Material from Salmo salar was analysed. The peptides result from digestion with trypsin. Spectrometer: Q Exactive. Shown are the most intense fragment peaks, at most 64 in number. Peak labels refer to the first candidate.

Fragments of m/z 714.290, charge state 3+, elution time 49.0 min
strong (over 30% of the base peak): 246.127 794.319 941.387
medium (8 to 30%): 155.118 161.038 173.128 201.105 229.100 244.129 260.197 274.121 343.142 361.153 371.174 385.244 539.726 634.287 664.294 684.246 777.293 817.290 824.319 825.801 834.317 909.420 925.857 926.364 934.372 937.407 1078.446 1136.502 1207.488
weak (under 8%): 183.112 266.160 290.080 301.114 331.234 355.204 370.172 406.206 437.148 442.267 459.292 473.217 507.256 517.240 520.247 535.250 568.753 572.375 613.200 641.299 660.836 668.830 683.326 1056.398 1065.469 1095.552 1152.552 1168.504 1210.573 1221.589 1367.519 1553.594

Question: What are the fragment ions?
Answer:
246.127: a2+
941.387: y8+
794.319: y7+
1078.446: y9+
361.153: b3+
274.121: b2+
777.293: y13++
834.317: y14++
934.372: b8+
343.142: b3-H2O+
926.364: y16-NH3++ M+1
539.726: y9++
825.801: y14-NH3++
1207.488: y10+
925.857: y16-NH3++
634.287: y6+
406.206: y4+
1367.519: y11+
290.080: internal EC[Carbamidomethyl]
301.114: internal NGE
1553.594: y13+
520.247: y5+

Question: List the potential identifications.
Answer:
  C[Carbamidomethyl]LSLNGEC[Carbamidomethyl]EHFC[Carbamidomethyl]NNSGSR, probability 0.99